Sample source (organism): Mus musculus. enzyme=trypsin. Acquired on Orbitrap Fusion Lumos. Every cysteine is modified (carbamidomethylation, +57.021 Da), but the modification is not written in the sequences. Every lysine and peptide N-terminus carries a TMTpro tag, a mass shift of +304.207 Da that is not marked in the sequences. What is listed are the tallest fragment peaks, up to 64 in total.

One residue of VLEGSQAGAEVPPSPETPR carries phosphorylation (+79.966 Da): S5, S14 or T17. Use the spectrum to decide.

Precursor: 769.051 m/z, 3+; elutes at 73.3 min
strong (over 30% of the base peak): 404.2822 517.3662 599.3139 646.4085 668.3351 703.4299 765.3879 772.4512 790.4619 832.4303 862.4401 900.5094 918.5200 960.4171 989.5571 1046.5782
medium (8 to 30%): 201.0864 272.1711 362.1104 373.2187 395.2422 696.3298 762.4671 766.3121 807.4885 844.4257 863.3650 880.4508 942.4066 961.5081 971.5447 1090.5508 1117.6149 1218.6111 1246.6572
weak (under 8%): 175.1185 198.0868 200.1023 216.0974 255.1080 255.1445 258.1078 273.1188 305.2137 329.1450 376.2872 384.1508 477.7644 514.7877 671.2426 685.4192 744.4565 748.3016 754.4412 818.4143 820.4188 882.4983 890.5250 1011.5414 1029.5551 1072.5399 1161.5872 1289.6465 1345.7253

Ion evidence (y3 at 373.2187 and y5 at 599.3139) fits S14, not T17. A modification at S14 accounts for b6 at 918.5200, y8 at 960.4171 and b7 at 989.5571, whereas one at S5 does not. The modified site is S14, giving VLEGSQAGAEVPPS[Phospho]PETPR.

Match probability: 0.99
Matched peaks:
175.1185: y1
272.1711: y2
373.2187: y3
599.3139: y5
766.3121: y6
863.3650: y7
960.4171: y8
404.2822: b1
517.3662: b2
646.4085: b3
703.4299: b4
790.4619: b5
918.5200: b6
989.5571: b7
1046.5782: b8
1117.6149: b9
1246.6572: b10
1345.7253: b11
255.1445: y2-17
668.3351: y6-98
748.3016: y6-18
765.3879: y7-98
862.4401: y8-98
942.4066: y8-18
961.5081: y9-98
1090.5508: y10-98
1161.5872: y11-98
1218.6111: y12-98
1289.6465: y13-98
685.4192: b4-18
772.4512: b5-18
900.5094: b6-18
971.5447: b7-18
1029.5551: b8-17
376.2872: a1
762.4671: a5
890.5250: a6
198.0868: internal SQ-18
200.1023: internal QA
201.0864: internal AE
216.0974: internal SQ
255.1080: internal GSQ-18
258.1078: internal GAE
273.1188: internal GSQ
329.1450: internal AGAE
362.1104: internal PPS[Phospho]
305.2137: whole tag